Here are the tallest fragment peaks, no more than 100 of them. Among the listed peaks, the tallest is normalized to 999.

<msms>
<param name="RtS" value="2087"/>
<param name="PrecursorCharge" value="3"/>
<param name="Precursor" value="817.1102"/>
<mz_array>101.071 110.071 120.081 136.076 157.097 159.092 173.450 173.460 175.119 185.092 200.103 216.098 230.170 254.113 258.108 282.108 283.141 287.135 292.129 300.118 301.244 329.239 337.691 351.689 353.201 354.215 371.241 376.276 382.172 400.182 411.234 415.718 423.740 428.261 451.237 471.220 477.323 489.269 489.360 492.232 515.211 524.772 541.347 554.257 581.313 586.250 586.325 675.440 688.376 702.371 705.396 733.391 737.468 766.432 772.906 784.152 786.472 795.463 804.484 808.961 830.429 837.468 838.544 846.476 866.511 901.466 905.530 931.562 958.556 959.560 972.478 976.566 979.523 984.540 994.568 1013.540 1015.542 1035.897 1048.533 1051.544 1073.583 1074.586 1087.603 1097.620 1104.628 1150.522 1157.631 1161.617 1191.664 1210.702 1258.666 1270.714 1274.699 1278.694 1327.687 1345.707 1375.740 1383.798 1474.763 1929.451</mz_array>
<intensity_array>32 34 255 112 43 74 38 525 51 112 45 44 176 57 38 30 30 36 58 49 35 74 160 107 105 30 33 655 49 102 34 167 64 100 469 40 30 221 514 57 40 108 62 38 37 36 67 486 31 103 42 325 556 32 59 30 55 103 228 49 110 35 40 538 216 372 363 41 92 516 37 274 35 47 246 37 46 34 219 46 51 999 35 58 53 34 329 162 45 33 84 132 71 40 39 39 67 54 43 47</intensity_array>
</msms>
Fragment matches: 101.071 -> immonium Q | 120.081 -> immonium F | 157.097 -> int(PS-CO) | 159.092 -> immonium W | 185.092 -> int(PS) | 200.103 -> int(QA) | 216.098 -> int(SQ) | 230.170 -> cleaved tag | 282.108 -> int(DPS-H2O) | 287.135 -> int(SQA) | 300.118 -> int(DPS) | 301.244 -> a1 | 329.239 -> b1 | 376.276 -> y1 | 400.182 -> int(PSSQ) | 471.220 -> int(PSSQA) | 489.269 -> b2 | 489.360 -> y2 | 586.325 -> b3 | 675.440 -> y3 | 688.376 -> y10^2 | 705.396 -> a4 | 733.391 -> b4 | 786.472 -> y4-H2O | 804.484 -> y4 | 846.476 -> b5 | 905.530 -> y5 | 931.562 -> a6 | 958.556 -> y6-H2O | 959.560 -> b6 | 976.566 -> y6 | 1074.586 -> b7 | 1087.603 -> y7-NH3 | 1104.628 -> y7 | 1191.664 -> y8 | 1258.666 -> b9 | 1278.694 -> y9 | 1327.687 -> b10-H2O | 1345.707 -> b10 | 1375.740 -> y10
Peptide candidates:
1. [+229.1629]-VC[+57.0215]PFLIDPSSQATEWLK[+229.1629] [99%]
PTMs: a TMT 6/10/11-plex tag on the N-terminus, carbamidomethylation on C2 and a TMT 6/10/11-plex tag on K17 | Elemental formula: C107[13C]8H179N23[15N]2O31S | Bonds covered: 16 of 16 | Source protein: Cytoplasmic dynein 2 heavy chain 1 (DYNC2H1, Q8NCM8) | Position in protein: 3276-3292 | Organism: Homo sapiens | Observed mass: 2448.309 Da

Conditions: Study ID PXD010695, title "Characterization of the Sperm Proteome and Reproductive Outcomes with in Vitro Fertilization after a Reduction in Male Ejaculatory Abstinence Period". Source organism: Homo sapiens. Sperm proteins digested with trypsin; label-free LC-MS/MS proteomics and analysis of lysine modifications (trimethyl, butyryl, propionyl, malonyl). Sample details: material: sperm from semen; clinical group: normal. Protein digestion was performed with trypsin. Setup: Orbitrap Fusion, HCD.